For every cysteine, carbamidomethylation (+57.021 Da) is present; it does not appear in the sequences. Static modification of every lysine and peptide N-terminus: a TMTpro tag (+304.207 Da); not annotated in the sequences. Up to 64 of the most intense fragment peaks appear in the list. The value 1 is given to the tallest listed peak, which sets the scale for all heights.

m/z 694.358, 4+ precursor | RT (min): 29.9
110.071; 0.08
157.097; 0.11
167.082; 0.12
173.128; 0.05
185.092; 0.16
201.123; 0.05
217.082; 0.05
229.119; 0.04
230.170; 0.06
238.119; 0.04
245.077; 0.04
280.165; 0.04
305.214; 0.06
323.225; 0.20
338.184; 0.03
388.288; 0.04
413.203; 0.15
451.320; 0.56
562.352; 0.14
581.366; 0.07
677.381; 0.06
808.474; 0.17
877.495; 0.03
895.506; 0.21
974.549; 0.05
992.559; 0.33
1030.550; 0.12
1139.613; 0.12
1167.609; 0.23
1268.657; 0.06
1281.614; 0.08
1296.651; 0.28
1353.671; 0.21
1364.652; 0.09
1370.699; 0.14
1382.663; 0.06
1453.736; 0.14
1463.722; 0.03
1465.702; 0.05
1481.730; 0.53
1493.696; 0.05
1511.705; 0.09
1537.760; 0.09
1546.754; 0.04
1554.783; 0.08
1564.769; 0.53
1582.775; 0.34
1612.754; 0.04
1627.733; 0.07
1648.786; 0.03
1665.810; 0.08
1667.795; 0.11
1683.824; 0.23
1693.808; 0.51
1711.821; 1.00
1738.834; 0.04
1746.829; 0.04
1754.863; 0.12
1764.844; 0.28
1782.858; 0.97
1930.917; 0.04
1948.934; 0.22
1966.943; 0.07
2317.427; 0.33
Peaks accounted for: {"110.071": "immonium H", "157.097": "internal-PS-CO", "167.082": "internal-PS-H2O", "173.128": "internal-SI-CO", "185.092": "internal-PS", "201.123": "internal-SI", "217.082": "internal-DE-CO", "229.119": "internal-ID", "245.077": "internal-DE", "305.214": "cleaved tag", "413.203": "internal-PSID", "451.320": "y1+", "562.352": "y2-H2O+", "677.381": "y3-H2O+", "808.474": "y4+", "877.495": "y5-H2O+", "895.506": "y5+", "974.549": "y6-H2O+", "992.559": "y6+", "1030.550": "b7+", "1139.613": "a8+", "1167.609": "b8+", "1268.657": "a9+", "1296.651": "b9+", "1353.671": "b10+", "1453.736": "a11+", "1463.722": "b11-H2O+", "1481.730": "b11+", "1554.783": "a12+", "1564.769": "b12-H2O+", "1582.775": "b12+", "1683.824": "a13+", "1693.808": "b13-H2O+", "1711.821": "b13+", "1754.863": "a14+", "1764.844": "b14-H2O+", "1782.858": "b14+", "1948.934": "b16-H2O+", "1966.943": "b16+"}
Peptide: VTHETSAHEGQTEAPSIDEK
Match confidence: 0.99
Molecular formula: C105[13C]14H190N28[15N]4O43
Taxon: Rattus norvegicus
Observed mass: 2773.403 Da
Residues the ladder does not order: V1-A7, I17-E19

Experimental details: Taxonomy: Rattus norvegicus. Sample conditions: material: hippocampus; time: young adult (8 weeks old at start); tmt mix: ethanol gavage and water gavage rats; fraction: 10. Enzymatic digestion was performed using trypsin. Tandem mass spectra were obtained on Q Exactive HF.